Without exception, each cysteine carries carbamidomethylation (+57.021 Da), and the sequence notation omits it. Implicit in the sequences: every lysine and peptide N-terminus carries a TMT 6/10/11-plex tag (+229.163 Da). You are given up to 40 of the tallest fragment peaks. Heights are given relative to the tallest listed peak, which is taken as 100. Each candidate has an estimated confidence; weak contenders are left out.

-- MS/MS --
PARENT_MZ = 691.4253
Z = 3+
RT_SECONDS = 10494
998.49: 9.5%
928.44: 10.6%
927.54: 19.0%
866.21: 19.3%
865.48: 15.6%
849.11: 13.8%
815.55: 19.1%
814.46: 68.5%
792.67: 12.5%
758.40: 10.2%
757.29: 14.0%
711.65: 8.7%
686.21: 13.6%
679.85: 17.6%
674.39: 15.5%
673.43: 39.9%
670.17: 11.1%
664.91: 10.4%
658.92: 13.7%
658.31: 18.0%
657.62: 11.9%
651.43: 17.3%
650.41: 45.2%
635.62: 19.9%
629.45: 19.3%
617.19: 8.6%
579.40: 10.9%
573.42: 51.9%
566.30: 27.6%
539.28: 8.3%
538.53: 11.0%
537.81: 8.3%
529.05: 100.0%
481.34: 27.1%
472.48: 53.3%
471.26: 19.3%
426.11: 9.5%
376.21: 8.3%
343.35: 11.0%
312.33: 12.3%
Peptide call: LPPLPLTLALGAFLNHR, very high
Mods: only the fixed ones | Calculated mass: 2071.2509 Da | Error: +1.5 ppm | Matched intensity: 53% | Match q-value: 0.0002 | Protein: Mitochondrial import receptor subunit TOM40 homolog (TOMM40, O96008)
Annotation:
312.33: y2
426.11: y3
686.21: y5
757.29: y6
814.46: y7
927.54: y8
998.49: y9
865.48: y16 2+
343.35: b1
650.41: b4
537.81: b8 2+
573.42: b9 2+
658.31: b11 2+
529.05: b8-H2O 2+
651.43: b4 13C
815.55: y7 13C
928.44: y8 13C

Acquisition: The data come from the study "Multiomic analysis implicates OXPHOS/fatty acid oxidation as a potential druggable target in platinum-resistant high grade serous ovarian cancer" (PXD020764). The biological material was derived from Homo sapiens. Paired high grade serous ovarian cancer cell lines taken from three patients before and after acquiring platinum resistance were treated with carboplatin (8 and 24 hours) or vehicle, in biological triplicate, and profiled by multiomics to find pathways linked to resistance. These runs are the acetylome of the cell lines, multiplexed as six TMT-10plex groups, each with a pooled bridge channel. Sample details: material: cells; health: high grade serous ovarian cancer; extract: acetyl-lysine peptide enrichment (acetylome); multiplexed conditions: cell line pairs (platinum-sensitive and resistant), carboplatin 8 h, 24 h or vehicle, plus bridge channel. Proteins were proteolysed with trypsin. Mass spectrometer: Orbitrap Fusion. Fragmentation method: CID. MS2 resolution: low (0.5 m/z tolerance).